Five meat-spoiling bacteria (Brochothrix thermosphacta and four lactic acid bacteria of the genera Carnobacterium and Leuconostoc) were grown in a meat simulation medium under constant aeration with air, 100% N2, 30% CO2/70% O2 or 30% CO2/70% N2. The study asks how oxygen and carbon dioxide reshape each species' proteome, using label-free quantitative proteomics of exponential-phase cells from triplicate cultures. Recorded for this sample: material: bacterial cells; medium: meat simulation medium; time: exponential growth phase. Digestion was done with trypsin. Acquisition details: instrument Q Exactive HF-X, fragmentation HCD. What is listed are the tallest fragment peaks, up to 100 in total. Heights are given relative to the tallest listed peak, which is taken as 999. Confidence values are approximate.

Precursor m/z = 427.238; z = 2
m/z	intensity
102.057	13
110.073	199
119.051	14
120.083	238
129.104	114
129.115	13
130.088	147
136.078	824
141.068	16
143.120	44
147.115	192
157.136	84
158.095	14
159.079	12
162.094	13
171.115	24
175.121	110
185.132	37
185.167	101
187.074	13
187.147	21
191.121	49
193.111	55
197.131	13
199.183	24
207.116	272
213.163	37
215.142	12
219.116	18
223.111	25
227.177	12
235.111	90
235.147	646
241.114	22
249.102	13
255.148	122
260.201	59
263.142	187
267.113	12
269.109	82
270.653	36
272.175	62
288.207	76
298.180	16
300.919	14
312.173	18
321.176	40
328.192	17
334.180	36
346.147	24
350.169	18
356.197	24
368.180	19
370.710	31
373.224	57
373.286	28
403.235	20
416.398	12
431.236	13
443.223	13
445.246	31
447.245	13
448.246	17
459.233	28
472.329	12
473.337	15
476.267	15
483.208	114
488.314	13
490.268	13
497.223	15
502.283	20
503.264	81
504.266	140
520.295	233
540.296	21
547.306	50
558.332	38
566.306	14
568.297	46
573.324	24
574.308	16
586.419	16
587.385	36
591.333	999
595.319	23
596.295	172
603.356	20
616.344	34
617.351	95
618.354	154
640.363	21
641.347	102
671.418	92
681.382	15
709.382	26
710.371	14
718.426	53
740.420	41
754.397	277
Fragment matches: y1+ at 175.121, y2+ at 272.175, y3+ at 373.224, y4+ at 520.295, y5+ at 591.333, y6+ at 754.397, b2+ at 263.142, b3+ at 334.180, y1-NH3+ at 158.095, y2-NH3+ at 255.148, y3-NH3+ at 356.197, y4-H2O+ at 502.283, y4-NH3+ at 503.264, y5-H2O+ at 573.324, y5-NH3+ at 574.308, a2+ at 235.147, internal AF-CO at 191.121, internal YA-CO at 207.116, internal AF at 219.116, internal YA at 235.111, F immonium at 120.083, R immonium at 129.115, Y immonium at 136.078
Peptide: VYAFTPR (near certain, 99%)
Modified residues: none; Theoretical neutral mass: 852.4494 Da; Intensity explained: 57%; Cleavages seen: 6 of 6; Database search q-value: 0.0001; Order not fixed by the main ion series: none